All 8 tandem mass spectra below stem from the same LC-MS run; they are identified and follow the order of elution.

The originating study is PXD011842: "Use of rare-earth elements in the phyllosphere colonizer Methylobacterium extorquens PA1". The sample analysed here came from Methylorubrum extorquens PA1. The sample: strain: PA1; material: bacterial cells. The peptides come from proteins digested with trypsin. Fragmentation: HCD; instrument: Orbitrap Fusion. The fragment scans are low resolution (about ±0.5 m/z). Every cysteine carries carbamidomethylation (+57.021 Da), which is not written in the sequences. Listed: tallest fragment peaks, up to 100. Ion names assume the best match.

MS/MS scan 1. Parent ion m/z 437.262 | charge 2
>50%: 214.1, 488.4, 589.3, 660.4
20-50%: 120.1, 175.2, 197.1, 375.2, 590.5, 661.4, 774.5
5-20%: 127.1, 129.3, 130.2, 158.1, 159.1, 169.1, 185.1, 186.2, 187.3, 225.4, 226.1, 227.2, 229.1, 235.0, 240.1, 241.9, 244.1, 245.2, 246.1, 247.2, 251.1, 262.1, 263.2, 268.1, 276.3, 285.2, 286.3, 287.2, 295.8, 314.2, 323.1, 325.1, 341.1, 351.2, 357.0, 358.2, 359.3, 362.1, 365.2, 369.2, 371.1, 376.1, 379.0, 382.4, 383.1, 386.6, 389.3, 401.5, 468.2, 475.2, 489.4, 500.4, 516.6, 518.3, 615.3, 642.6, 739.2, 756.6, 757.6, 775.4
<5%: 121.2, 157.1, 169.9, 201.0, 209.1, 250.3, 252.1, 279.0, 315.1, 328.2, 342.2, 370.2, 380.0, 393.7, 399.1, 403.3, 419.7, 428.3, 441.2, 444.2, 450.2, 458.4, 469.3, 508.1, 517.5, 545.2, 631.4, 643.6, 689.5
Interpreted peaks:
- 660.4: y6
- 488.4: y4
- 214.1: b2
- 589.3: y5
- 375.2: y3
- 774.5: y7
- 175.2: y1
- 197.1: b2-NH3
- 661.4: y6 isotope
- 590.5: y5 isotope
- 285.2: b3
- 158.1: y1-NH3
- 358.2: y3-NH3 or a4
- 262.1: y2
- 489.4: y4 isotope
- 268.1: b3-NH3
- 186.2: a2
- 244.1: y2-H2O
- 775.4: y7 isotope
- 369.2: b4-NH3
- 376.1: y3 isotope
- 157.1: y1-H2O
Interpretation: VNATILSR
How sure: 0.99

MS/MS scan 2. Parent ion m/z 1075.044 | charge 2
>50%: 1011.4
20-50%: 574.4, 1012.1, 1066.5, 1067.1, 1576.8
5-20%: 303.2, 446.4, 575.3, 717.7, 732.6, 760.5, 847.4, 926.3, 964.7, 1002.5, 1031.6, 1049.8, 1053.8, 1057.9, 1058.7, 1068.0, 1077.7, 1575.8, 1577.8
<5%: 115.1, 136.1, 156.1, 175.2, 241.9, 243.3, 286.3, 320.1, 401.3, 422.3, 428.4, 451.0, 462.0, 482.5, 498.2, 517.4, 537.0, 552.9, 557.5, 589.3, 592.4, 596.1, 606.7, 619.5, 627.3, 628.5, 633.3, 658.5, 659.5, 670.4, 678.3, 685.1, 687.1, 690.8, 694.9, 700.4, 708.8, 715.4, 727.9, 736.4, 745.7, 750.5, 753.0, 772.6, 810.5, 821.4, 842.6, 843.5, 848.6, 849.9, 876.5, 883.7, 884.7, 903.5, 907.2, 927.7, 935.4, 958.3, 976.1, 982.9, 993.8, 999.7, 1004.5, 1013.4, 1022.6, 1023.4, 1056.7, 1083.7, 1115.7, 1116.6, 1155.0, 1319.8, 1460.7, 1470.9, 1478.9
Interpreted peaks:
- 574.4: y5
- 1575.8: b15
- 1002.5: b19²⁺
- 575.3: y5 isotope
- 760.5: y7
- 303.2: y2 or b2-NH3
- 1022.6: b9
- 1470.9: y15
- 1460.7: b14
- 517.4: y4
- 320.1: b2
- 736.4: b6
- 1004.5: b9-H2O
Interpretation: YREVMGATNPAQAADGTIRK
How sure: 0.99

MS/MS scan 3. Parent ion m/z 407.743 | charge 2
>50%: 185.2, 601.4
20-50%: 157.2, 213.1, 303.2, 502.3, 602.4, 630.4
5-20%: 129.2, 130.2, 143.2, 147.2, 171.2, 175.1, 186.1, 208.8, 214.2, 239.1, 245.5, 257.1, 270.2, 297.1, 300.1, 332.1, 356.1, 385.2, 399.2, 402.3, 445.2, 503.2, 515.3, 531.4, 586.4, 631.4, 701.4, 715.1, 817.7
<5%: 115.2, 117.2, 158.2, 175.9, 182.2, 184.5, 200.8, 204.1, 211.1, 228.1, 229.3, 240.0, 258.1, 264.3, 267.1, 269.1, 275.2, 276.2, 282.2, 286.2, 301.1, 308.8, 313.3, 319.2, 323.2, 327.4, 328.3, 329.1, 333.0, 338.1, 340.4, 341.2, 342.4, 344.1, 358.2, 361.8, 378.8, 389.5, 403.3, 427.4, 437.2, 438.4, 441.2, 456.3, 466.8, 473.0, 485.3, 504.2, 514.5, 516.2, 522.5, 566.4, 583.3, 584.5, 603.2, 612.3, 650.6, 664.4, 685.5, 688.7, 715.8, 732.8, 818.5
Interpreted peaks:
- 185.2: b2
- 630.4: y6
- 157.2: a2
- 303.2: y3
- 402.3: y4
- 701.4: y7
- 515.3: y5
- 300.1: b3
- 175.1: y1
- 631.4: y6 isotope
- 516.2: y5 isotope
- 282.2: b3-H2O
- 286.2: y3-NH3
- 403.3: y4 isotope
Interpretation: LADLVGAR
How sure: 0.99

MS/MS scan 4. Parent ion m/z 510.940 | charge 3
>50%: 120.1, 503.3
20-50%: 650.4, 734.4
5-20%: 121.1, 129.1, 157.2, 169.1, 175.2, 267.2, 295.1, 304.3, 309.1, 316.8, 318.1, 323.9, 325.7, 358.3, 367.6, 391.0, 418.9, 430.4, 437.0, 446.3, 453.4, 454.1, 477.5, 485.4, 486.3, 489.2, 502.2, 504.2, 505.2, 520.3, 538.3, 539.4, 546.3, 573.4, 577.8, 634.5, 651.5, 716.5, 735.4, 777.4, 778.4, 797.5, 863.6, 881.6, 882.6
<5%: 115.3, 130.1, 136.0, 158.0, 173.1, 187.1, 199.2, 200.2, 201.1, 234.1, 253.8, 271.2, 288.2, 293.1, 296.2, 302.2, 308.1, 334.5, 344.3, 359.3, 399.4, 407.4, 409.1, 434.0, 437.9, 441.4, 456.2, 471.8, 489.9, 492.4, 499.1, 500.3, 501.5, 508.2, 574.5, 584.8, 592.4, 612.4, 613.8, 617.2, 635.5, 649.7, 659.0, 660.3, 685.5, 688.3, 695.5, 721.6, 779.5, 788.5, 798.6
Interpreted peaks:
- 120.1: F immonium
- 503.3: y5
- 650.4: y6
- 734.4: b7
- 797.5: y7
- 520.3: b5-H2O
- 504.2: y5 isotope
- 881.6: b8
- 538.3: b5
- 446.3: y4
- 325.7: y6²⁺
- 175.2: y1
- 318.1: b6²⁺
- 651.5: y6 isotope
- 157.2: y1-H2O
- 169.1: b2-H2O
- 735.4: b7 isotope
- 539.4: b5 isotope
- 485.4: y5-H2O
- 882.6: b8 isotope
- 187.1: b2
- 288.2: y2
- 798.6: y7 isotope
Interpretation: EGHLTPVFFGSALR
How sure: 0.99

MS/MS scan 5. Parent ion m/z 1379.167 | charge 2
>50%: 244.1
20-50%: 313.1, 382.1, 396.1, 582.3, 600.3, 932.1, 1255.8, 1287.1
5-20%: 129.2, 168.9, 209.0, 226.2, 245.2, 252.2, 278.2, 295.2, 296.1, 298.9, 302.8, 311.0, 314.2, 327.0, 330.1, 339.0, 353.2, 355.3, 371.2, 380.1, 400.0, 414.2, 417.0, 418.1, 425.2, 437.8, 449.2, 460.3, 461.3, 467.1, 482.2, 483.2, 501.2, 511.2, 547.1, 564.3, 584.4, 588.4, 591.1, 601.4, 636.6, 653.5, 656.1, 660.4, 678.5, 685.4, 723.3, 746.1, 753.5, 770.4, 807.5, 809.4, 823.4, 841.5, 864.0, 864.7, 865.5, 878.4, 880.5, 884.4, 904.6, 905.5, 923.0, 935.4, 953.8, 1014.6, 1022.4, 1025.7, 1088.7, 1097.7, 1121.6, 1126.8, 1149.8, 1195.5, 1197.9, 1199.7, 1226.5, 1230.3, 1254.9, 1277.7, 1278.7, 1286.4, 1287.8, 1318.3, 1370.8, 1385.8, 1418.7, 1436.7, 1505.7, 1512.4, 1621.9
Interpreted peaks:
- 244.1: y2
- 582.3: b6-H2O
- 600.3: b6
- 371.2: b4
- 1254.9: y12
- 168.9: b2-H2O
- 129.2: y1-H2O
- 1126.8: y10
- 460.3: y4
- 601.4: b6 isotope
- 1121.6: b12-NH3
- 935.4: b10-NH3
- 353.2: b4-H2O
- 482.2: b5-NH3
- 1286.4: y25²⁺
- 878.4: y8
- 226.2: y2-H2O
- 807.5: y7
- 660.4: y6
- 1025.7: y9
Interpretation: VSPSQTPALADADSYGATFAFTVTDPK
How sure: 0.90

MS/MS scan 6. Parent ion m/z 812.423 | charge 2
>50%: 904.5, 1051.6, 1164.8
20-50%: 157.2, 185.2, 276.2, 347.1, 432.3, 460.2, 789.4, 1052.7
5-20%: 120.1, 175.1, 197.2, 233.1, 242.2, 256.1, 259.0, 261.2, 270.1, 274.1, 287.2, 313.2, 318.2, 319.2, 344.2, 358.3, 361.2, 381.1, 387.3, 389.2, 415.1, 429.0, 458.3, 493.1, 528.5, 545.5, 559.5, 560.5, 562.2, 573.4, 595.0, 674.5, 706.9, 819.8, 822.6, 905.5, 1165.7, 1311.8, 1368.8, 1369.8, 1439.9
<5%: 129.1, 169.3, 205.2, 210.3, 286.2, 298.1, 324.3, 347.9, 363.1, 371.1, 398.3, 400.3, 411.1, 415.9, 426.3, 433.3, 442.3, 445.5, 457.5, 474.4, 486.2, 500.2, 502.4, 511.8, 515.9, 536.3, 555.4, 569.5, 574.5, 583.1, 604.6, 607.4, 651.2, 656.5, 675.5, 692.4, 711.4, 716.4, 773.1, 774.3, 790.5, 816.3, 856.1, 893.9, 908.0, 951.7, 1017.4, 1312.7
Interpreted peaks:
- 1051.6: y9
- 904.5: y8
- 1164.8: y10
- 460.2: b5
- 185.2: b2
- 1052.7: y9 isotope
- 789.4: y7
- 432.3: a5
- 157.2: a2 or y1-H2O
- 559.5: y5
- 120.1: F immonium
- 1165.7: y10 isotope
- 175.1: y1
- 674.5: y6
- 313.2: b4
- 1368.8: y12
- 545.5: a6
- 905.5: y8 isotope
- 1311.8: y11
- 573.4: b6
- 458.3: y4
- 274.1: y2
- 1369.8: y12 isotope
- 1439.9: y13
- 387.3: y3
- 560.5: y5 isotope
- 555.4: b6-H2O
- 790.5: y7 isotope
- 1312.7: y11 isotope
- 442.3: b5-H2O
- 675.5: y6 isotope
- 574.5: b6 isotope
Interpretation: ALAGFLFDDDTALVR
How sure: 0.99

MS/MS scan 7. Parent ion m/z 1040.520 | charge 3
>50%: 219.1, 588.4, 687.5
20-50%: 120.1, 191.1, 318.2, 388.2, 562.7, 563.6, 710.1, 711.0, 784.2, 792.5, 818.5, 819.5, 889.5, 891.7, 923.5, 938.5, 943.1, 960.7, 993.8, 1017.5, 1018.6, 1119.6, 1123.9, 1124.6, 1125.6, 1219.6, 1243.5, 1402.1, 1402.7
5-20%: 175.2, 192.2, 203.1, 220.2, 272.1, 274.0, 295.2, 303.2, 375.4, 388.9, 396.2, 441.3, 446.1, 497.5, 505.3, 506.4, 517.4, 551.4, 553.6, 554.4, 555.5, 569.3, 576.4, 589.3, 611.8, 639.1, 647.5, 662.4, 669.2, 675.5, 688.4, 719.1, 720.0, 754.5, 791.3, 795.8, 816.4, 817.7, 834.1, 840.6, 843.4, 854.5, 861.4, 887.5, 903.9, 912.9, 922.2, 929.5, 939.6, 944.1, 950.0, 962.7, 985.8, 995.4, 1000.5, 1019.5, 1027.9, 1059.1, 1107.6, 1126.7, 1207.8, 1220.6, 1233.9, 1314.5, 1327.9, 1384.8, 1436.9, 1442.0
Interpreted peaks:
- 219.1: b2
- 588.4: y5
- 687.5: y6
- 191.1: a2
- 889.5: y8
- 1124.6: y22²⁺
- 818.5: y7
- 120.1: F immonium
- 1402.1: y27²⁺
- 1017.5: y10
- 1219.6: y12
- 318.2: b3
- 388.2: y3
- 688.4: y6 isotope
- 1220.6: y12 isotope
- 505.3: b9²⁺
- 1000.5: y10-NH3
- 517.4: y4
- 854.5: b8-H2O
- 589.3: y5 isotope
- 175.2: y1
- 834.1: b16²⁺
Interpretation: AFVPPFVNHVFADPAGSFTTGAAMVAEVNR
How sure: 0.99

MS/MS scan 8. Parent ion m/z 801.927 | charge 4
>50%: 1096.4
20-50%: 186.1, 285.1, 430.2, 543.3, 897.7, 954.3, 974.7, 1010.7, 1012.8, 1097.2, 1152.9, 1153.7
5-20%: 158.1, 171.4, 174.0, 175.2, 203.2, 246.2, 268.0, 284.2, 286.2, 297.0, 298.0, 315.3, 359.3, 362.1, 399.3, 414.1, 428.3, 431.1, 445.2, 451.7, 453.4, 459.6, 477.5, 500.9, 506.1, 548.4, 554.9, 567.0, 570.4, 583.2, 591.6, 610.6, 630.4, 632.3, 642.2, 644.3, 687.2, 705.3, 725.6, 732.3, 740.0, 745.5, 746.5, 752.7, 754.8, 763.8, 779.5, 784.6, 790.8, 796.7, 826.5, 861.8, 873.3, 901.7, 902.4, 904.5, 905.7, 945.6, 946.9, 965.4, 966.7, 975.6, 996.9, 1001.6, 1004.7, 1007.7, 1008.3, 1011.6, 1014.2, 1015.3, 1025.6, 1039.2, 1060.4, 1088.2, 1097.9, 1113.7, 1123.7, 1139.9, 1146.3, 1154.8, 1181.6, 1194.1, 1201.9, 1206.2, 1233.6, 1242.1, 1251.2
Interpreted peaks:
- 1096.4: b20²⁺
- 1152.9: b21²⁺
- 430.2: y4
- 1012.8: y19²⁺
- 186.1: b2
- 543.3: y5
- 285.1: b3
- 175.2: y1
- 359.3: y3
- 630.4: y6
- 745.5: y7
- 1181.6: b11
- 158.1: a2 or y1-NH3
- 431.1: y4 isotope
- 246.2: y2
- 705.3: b7
- 746.5: y7 isotope
Interpretation: NAVVLAHNYQAPEIFHTVADIVGDSLALAR
How sure: 0.90